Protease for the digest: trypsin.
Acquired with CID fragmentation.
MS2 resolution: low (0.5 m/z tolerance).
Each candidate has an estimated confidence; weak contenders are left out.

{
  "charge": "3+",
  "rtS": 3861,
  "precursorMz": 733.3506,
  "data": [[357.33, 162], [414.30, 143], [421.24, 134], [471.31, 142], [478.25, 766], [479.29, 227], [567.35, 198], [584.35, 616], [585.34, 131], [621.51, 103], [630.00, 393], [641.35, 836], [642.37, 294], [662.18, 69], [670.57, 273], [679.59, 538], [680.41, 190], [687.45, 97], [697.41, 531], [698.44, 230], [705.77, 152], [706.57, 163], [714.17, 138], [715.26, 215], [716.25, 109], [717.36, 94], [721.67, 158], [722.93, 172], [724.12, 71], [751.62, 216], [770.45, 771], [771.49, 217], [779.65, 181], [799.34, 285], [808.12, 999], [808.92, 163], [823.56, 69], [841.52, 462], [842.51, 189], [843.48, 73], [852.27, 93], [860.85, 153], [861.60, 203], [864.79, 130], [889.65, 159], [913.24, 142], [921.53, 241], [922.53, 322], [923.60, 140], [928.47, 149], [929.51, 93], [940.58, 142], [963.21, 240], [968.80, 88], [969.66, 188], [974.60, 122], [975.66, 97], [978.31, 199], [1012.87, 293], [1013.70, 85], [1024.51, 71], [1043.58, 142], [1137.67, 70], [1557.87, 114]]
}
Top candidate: NEINILGSVTNDSAEYGM(+15.99)VR
Certainty: 0.99
Mods: oxidation on M18
Theoretical neutral mass: 2197.0321 Da
Error: -1.0 ppm
Matched intensity: 74%
Backbone bonds with an ion: 14 of 19
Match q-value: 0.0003
From protein: Uncharacterized conserved protein, contains tandem ACT domains (SAMN02745229_01992, A0A1M5Z6Z0)
Protein positions: 26-45
Annotation:
421.24 → y3
478.25 → y4
641.35 → y5
770.45 → y6
928.47 → y8
1043.58 → y9
630.00 → y11 2+
722.93 → y13 2+
751.62 → y14 2+
808.12 → y15 2+
864.79 → y16 2+
921.53 → y17 2+
978.31 → y18 2+
357.33 → b3
471.31 → b4
584.35 → b5
697.41 → b6
940.58 → b9
1557.87 → b15
779.65 → b15 2+
860.85 → b16 2+
889.65 → b17 2+
963.21 → b18 2+
567.35 → b5-NH3
922.53 → b9-H2O
1024.51 → b10-NH3
1137.67 → b11-H2O
670.57 → b13-H2O 2+ or y12-H2O 2+
679.59 → y12 2+ or b13 2+
841.52 → b8 or y7
479.29 → y4 iso1
585.34 → b5 iso1
642.37 → y5 iso1
698.44 → b6 iso1
771.49 → y6 iso1
923.60 → b9-H2O iso1
929.51 → y8 iso1